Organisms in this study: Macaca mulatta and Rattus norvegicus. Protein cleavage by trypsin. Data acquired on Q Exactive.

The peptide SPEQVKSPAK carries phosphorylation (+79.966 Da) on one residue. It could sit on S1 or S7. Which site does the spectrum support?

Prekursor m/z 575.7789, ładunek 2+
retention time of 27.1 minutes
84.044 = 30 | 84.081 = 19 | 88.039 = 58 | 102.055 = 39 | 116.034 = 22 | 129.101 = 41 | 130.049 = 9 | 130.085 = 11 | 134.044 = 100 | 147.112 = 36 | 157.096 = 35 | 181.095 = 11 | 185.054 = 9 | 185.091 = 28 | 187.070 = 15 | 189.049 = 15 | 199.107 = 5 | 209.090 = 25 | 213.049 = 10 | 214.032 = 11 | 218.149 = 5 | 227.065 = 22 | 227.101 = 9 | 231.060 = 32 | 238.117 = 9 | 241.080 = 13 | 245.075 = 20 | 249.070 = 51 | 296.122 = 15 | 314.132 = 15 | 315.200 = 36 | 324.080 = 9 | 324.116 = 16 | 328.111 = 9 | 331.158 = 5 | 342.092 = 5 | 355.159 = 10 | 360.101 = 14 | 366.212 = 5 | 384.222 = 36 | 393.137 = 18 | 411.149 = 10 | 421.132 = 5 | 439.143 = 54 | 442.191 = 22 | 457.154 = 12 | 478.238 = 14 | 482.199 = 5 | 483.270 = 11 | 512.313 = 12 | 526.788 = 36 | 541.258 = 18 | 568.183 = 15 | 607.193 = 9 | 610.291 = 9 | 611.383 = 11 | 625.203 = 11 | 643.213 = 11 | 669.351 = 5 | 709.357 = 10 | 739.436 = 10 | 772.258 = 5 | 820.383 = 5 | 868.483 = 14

Judged by b2 at 185.091, b4 at 442.191 and b5 at 541.258, the fit is to S7 and not to S1. The modification is placed on S7, which gives SPEQVKS(ph)PAK.

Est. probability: 99%
Marked peaks: 84.044 is imm E-H2O, 84.081 is imm K-NH3, 102.055 is imm E, 129.101 is y1-H2O, 130.085 is y1-NH3, 147.112 is y1, 157.096 is a2, 185.091 is b2, 218.149 is y2, 296.122 is b3-H2O, 314.132 is b3, 315.200 is y3, 355.159 is int(PEQ), 384.222 is y4-H3PO4, 442.191 is b4, 482.199 is y4, 483.270 is y9-H3PO4^2, 512.313 is y5-H3PO4, 526.788 is parent-H3PO4^2, 541.258 is b5, 610.291 is y5, 611.383 is y6-H3PO4, 669.351 is b6, 709.357 is y6, 739.436 is y7-H3PO4, 820.383 is y7-NH3, 868.483 is y8-H3PO4